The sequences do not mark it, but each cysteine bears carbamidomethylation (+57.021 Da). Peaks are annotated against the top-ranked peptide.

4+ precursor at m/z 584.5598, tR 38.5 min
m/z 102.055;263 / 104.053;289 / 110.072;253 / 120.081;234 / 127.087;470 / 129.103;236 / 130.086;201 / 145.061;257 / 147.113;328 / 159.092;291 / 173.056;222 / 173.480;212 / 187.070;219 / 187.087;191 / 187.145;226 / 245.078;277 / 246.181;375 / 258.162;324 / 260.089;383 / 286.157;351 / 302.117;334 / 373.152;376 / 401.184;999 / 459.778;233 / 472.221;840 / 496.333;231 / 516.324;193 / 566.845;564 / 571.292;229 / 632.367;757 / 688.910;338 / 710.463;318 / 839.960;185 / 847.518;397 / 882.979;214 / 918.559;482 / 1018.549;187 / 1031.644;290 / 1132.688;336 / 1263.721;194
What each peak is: Imm-E (102.055), Imm-M (104.053), Imm-H (110.072), y1-18 (129.103), y1-17 (130.086), internal SG (145.061), y1 (147.113), Imm-W (159.092), internal GD (173.056), internal DA (187.070), internal DE (245.078), y2 (246.181), a2 (258.162), internal SGD (260.089), b2 (286.157), internal WD (302.117), internal WDA (373.152), b3 (401.184), y7^2 (459.778), b4 (472.221), y4 (496.333), y8^2 (516.324), y9^2 (566.845), b5 (571.292), y10^2 (632.367), y11^2 (688.910), y5 (710.463), y6 (847.518), y15^2 (882.979), y7 (918.559), y8 (1031.644), y9 (1132.688), y10 (1263.721)
Candidate: VWDAVSGDELMTLAHK(+86.04)HIVK
Conf.: 90%
Other possibilities: -
Modifications: hydroxyisobutyrylation on K16 | Chemical formula: C105H167N27O31S | Monoisotopic mass: 2334.2042 Da | Error: +2.5 ppm | Intensity explained: 87% | Cleavages seen: 14 of 19 | Organism: Mus musculus

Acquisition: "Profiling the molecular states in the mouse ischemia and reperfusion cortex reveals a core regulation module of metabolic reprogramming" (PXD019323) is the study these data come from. Sampled organism(s): Mus musculus. Enzymatic digestion was performed using trypsin. Instrument: Q Exactive Plus (fragmentation by HCD).